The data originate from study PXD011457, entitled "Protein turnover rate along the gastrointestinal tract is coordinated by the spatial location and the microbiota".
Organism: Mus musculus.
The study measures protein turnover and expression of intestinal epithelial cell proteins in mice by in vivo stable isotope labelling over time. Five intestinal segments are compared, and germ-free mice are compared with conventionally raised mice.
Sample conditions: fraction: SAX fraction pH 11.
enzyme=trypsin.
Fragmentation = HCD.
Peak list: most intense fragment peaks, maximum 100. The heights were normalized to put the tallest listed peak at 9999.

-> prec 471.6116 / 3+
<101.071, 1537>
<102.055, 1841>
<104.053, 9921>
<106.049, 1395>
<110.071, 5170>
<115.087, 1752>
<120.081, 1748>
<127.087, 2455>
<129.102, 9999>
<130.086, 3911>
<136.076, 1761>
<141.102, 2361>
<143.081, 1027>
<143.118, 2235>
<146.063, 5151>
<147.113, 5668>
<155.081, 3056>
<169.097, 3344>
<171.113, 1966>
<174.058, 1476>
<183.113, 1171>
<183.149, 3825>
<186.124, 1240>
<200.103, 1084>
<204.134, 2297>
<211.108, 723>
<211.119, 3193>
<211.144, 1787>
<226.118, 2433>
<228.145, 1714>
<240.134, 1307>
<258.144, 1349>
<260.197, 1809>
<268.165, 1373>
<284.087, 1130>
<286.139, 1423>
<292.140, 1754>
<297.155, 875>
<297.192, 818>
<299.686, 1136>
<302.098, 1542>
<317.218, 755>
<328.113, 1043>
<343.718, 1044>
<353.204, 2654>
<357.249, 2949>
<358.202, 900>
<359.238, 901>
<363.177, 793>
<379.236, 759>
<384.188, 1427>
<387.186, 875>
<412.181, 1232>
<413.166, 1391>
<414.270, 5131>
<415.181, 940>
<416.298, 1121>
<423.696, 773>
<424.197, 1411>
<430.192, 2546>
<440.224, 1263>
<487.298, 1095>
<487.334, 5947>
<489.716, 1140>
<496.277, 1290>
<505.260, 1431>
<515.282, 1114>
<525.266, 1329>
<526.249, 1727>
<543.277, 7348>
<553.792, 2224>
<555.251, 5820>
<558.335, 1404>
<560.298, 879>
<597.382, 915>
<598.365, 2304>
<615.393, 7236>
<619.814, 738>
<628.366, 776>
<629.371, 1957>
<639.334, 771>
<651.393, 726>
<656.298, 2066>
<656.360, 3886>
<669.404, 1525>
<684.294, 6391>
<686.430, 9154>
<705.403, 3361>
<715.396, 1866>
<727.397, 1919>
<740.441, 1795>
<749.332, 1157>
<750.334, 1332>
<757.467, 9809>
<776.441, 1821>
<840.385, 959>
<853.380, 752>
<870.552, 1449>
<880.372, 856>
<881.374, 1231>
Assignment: KEGDLLAAQARLK [secure, 99%]
Formula: C61H109N19O19 | Calculated mass: 1411.8147 Da | Precursor error: -1.2 ppm | Backbone bonds with an ion: 10 of 12 | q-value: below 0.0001 | Source protein: Prelamin-A/C (Lmna, P48678) | Location: 123-135 | Organism: Mus musculus | Observed mass: 1411.813 Da
Fragment annotation: 147.113 y1; 260.197 y2; 416.298 y3; 487.334 y4; 615.393 y5; 686.430 y6; 343.718 y6²⁺; 757.467 y7; 379.236 y7²⁺; 870.552 y8; 258.144 b2; 430.192 b4; 543.277 b5; 656.360 b6; 727.397 b7; 129.102 y1-H2O; 130.086 y1-NH3; 598.365 y5-NH3; 299.686 y5-NH3²⁺; 669.404 y6-NH3; 740.441 y7-NH3; 240.134 b2-H2O; 297.155 b3-H2O; 412.181 b4-H2O; 413.166 b4-NH3; 525.266 b5-H2O; 526.249 b5-NH3; 639.334 b6-NH3; 515.282 a5; 628.366 a6; 284.087 int EGD-H2O; 286.139 int GDL; 302.098 int EGD; 415.181 int EGDL; 101.071 immonium Q; 102.055 immonium E
Further peaks fit a co-eluting peptide: ARPDDEVGPAVAPGHPLGK [z=4] - 204.134 y2; 228.145 b2; 317.218 y3; 414.270 y4; 440.224 b4; 555.251 b5; 684.294 b6; 705.403 y7; 776.441 y8; 840.385 b8